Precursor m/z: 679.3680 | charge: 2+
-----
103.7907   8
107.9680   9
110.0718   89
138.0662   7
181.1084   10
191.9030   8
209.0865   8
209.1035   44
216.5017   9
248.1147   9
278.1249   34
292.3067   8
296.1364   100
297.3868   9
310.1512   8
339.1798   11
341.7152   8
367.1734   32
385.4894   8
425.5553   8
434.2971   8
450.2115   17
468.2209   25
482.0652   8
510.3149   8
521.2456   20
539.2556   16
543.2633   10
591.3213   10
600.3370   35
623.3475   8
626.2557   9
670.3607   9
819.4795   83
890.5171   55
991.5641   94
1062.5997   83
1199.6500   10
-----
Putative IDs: {"SAHATAPVNIAGSR[Label:13C(6)]": 0.90}
PTMs: a heavy SILAC label on R14; Theoretical neutral mass: 1356.7205 Da; Precursor error: +0.7 ppm; Matched intensity: 84%; Cleavages seen: 5 of 13; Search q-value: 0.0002; Order not shown by the fragments: S1-A2, P7-R14
Marked peaks:
m/z 110.07: immonium H
m/z 181.11: int. AH-CO
m/z 209.10: int. AH
m/z 278.12: b_3-H2O
m/z 296.14: b_3
m/z 310.15: int. HAT
m/z 339.18: a_4
m/z 367.17: b_4
m/z 450.21: b_5-H2O
m/z 468.22: b_5
m/z 521.25: b_6-H2O
m/z 539.26: b_6
m/z 591.32: y_12-H2O^2
m/z 600.34: y_12^2
m/z 670.36: prec-H2O^2
m/z 819.48: y_8
m/z 890.52: y_9
m/z 991.56: y_10
m/z 1062.60: y_11
m/z 1199.65: y_12

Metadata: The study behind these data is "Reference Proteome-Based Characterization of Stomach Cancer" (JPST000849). In terms of species, the sample is from Homo sapiens. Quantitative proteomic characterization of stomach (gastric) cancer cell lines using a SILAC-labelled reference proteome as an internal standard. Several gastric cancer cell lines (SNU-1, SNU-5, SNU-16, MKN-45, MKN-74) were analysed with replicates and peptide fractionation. Sample conditions: strain: MKN-74; material: cells; health: stomach cancer; fraction: fraction 7. The peptides come from proteins digested with trypsin. Acquisition: HCD on Q Exactive.